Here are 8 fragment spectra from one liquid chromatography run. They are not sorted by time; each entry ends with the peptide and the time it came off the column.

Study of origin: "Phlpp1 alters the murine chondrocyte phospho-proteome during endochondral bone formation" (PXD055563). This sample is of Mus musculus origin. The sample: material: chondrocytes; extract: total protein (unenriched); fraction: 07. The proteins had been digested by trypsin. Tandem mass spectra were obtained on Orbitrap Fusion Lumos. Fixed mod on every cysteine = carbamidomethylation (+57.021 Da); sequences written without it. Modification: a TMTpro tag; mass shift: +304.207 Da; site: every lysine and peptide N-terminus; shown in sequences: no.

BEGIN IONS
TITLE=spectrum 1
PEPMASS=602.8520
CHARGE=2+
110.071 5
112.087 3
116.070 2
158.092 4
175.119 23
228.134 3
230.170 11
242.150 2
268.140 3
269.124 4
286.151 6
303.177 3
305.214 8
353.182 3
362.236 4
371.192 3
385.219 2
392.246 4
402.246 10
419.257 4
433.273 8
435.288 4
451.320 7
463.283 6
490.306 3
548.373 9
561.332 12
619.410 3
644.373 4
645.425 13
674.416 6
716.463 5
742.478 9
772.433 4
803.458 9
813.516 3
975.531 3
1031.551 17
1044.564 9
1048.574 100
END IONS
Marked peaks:
175.119	y1 +R
303.177	y2 +Q
402.246	y3 +V
644.373	y5 +LE
772.433	y6 +Q
433.273	b1 +Q
561.332	b2 +Q
674.416	b3 +L
803.458	b4 +E
158.092	y1-NH3
286.151	y2-NH3
385.219	y3-NH3
353.182	internal-QLE-H2O
371.192	internal-QLE
112.087	imm(R-NH3)
305.214	intact tag
Rank 1: QQLEVQR
Probability: 0.99
Lower-ranked matches: none found
RT (min): 40.5

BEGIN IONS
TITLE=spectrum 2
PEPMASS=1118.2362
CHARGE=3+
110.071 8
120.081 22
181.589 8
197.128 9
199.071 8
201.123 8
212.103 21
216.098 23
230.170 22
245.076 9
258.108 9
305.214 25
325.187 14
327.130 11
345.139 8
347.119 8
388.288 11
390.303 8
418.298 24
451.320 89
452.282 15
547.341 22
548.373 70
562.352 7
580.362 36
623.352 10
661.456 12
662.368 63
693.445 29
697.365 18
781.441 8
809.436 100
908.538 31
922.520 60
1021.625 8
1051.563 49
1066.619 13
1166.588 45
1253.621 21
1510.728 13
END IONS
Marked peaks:
451.320	y1 +K
580.362	y2 +E
693.445	y3 +L
908.538	y5 +SQ
1021.625	y6 +I
418.298	b1 +L
547.341	b2 +E
662.368	b3 +D
809.436	b4 +F
922.520	b5 +L
1051.563	b6 +E
1166.588	b7 +D
1253.621	b8 +S
1510.728	b10 +QE
562.352	y2-H2O
390.303	a1
781.441	a4
201.123	internal-IS
216.098	internal-SQ
245.076	internal-ED
258.108	internal-QE
327.130	internal-SQE-H2O
345.139	internal-SQE
347.119	internal-SGSD
120.081	imm(F)
305.214	intact tag
Rank 1: LEDFLEDSQESQIFSGSDISQLEK
Probability: 0.99
Lower-ranked matches: none found
RT (min): 119.7

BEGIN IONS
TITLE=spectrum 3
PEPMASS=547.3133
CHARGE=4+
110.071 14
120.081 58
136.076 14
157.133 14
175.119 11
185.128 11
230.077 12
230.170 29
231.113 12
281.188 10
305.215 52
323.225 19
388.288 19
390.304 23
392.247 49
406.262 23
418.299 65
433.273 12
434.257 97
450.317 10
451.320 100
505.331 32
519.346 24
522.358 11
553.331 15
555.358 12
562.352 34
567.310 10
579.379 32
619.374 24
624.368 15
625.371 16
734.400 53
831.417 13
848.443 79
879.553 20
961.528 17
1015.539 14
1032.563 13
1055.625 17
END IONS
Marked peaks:
451.320	y1 +K
579.379	y2 +Q
392.247	b1 +S
505.331	b2 +I
619.374	b3 +N
734.400	b4 +D
848.443	b5 +N
961.528	b6 +I
1032.563	b7 +A
562.352	y2-NH3
831.417	b5-NH3
1015.539	b7-NH3
157.133	internal-IA-CO
185.128	internal-IA
230.077	internal-ND
120.081	imm(F)
305.215	intact tag
Rank 1: SINDNIAIFTDVQK
Probability: 0.99
Lower-ranked matches: none found
RT (min): 102.9

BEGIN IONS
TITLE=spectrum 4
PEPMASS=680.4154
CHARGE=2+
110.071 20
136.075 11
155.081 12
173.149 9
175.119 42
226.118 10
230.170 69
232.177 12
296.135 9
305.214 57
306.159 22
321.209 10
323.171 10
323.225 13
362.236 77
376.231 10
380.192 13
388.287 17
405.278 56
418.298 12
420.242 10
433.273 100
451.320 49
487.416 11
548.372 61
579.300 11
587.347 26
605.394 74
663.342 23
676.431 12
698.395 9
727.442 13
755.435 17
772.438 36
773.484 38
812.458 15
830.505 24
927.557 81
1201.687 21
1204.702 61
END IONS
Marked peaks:
451.320	y1 +K
548.372	y2 +P
605.394	y3 +G
676.431	y4 +A
773.484	y5 +P
830.505	y6 +G
927.557	y7 +P
362.236	b1 +G
433.273	b2 +A
587.347	b4 +PG
755.435	b6 +PA
812.458	b7 +G
405.278	a2
727.442	a6
155.081	internal-PG
226.118	internal-APG
323.171	internal-APGP
380.192	internal-PGPAG
305.214	intact tag
Rank 1: GAPGPAGPK
Probability: 0.99
Lower-ranked matches: none found
RT (min): 44.3

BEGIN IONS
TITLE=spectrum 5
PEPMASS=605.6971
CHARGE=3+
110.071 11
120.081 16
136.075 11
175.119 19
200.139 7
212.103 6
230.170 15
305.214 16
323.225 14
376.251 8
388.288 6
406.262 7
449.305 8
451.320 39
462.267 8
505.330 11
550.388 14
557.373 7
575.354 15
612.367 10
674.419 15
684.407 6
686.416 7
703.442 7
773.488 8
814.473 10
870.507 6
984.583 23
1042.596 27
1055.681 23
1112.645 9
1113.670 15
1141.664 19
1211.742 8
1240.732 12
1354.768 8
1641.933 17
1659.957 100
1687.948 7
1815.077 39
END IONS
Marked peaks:
175.119	y1 +R
462.267	y4 +SLS
575.354	y5 +I
674.419	y6 +V
773.488	y7 +V
984.583	y9 +PN
1112.645	y10 +Q
1354.768	y12 +LE
703.442	b3 +RLE
1042.596	b6 +QPN
1141.664	b7 +V
1240.732	b8 +V
870.507	y8-NH3
557.373	b2-NH3
686.416	b3-NH3
814.473	b4-NH3
1113.670	a7
1815.077	parent
305.214	intact tag
Rank 1: RLEQPNVVISLSR
Probability: 0.99
Lower-ranked matches: none found
RT (min): 75.8

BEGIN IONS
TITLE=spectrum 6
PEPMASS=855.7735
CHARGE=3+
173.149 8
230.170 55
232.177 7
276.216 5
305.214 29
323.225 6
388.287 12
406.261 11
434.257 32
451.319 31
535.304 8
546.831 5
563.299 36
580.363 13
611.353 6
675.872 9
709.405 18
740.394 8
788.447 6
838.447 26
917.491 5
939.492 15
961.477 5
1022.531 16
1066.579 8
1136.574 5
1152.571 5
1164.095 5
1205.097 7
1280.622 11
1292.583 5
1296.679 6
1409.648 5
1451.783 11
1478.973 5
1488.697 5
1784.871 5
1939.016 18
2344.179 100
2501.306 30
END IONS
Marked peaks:
451.319	y1 +K
580.363	y2 +E
709.405	y3 +E
838.447	y4 +E
939.492	y5 +T
434.257	b1 +E
563.299	b2 +E
546.831	b4++ +PK
611.353	b5++ +E
675.872	b6++ +E
740.394	b7++ +E
1022.531	y6-CH4SO
1280.622	y8-CH4SO
1939.016	y11-CH4SO
406.261	a1
535.304	a2
788.447	internal-EPKE
917.491	internal-PKEEE
305.214	intact tag
Rank 1: EEPKEEEM(ox)TEEEK
Probability: 0.99
Lower-ranked matches: none found
RT (min): 45.1

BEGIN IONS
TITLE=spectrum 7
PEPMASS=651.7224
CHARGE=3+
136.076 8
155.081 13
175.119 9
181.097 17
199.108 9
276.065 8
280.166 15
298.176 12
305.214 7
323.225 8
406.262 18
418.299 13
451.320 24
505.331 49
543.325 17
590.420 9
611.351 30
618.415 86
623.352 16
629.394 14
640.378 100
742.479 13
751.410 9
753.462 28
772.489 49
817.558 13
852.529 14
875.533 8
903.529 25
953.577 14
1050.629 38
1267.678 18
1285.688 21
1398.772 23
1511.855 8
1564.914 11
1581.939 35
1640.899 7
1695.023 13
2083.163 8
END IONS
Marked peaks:
175.119	y1 +R
543.325	y5
640.378	y6 +P
753.462	y7 +I
852.529	y8 +V
953.577	y9 +T
1050.629	y10 +P
406.262	b1 +T
505.331	b2 +V
618.415	b3 +I
772.489	b5 +PG
903.529	b6 +M
1564.914	b13
623.352	y6-NH3
590.420	a3
875.533	a6
155.081	internal-PG
181.097	internal-PT-H2O
199.108	internal-PT
280.166	internal-PTV-H2O
298.176	internal-PTV
305.214	intact tag
Rank 1: TVIPGMPTVIPPGLTR
Probability: 0.99
Lower-ranked matches: none found
RT (min): 110.9

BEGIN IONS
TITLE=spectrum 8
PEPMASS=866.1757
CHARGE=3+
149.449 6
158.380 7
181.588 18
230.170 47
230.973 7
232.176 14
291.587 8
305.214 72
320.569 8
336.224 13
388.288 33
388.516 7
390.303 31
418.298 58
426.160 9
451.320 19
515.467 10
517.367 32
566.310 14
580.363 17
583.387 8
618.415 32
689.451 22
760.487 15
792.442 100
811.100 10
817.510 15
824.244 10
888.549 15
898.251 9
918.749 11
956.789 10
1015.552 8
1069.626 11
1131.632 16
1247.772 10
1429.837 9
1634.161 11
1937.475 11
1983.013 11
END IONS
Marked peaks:
451.320	y1 +K
580.363	y2 +E
792.442	y4 +PD
418.298	b1 +I
517.367	b2 +V
618.415	b3 +T
689.451	b4 +A
760.487	b5 +A
817.510	b6 +G
888.549	b7 +A
1131.632	b9 +EN
390.303	a1
305.214	intact tag
Rank 1: IVTAAGAENIQKPDEK
Probability: 0.99
Lower-ranked matches: none found
RT (min): 72.4